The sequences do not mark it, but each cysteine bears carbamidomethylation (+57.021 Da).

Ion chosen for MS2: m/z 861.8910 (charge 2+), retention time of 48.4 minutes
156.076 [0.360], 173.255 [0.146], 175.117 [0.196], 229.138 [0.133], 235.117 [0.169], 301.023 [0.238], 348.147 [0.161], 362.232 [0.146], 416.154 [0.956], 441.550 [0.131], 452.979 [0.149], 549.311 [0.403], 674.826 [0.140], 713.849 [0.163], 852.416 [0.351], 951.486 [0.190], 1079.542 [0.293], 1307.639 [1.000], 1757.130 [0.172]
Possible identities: {"YDHPMQVTSDQVFR": "90%"}
PTMs: none
Elemental formula: C75H111N21O24S
Error: -9.1 ppm
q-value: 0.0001
Source protein: Lipoprotein (NITMOv2_3025, A0A0K2GEQ2)
Protein positions: 52-65
Organism: Nitrospira moscoviensis
Peak annotations:
y1 +R	175.117
y4 +QVF	549.311
y7 +TSD	852.416
y8 +V	951.486
y9 +Q	1079.542
y11 +PM	1307.639
b3 +YDH	416.154
y12-H2O(2+)	713.849
internal HP	235.117

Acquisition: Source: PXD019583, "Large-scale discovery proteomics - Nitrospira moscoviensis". Source species: Nitrospira moscoviensis. Experimental condition: run type: fraction series; strain: M-1; genome: NZ_CP011801.1; material: cells; medium: NOB mineral salts medium with nitrite; setting: membrane bioreactor, steady state; extract: soluble protein fraction, high pH reversed-phase fractionated; fraction: high pH fraction 4. The digest was prepared with trypsin. For these measurements the instrument was Q Exactive.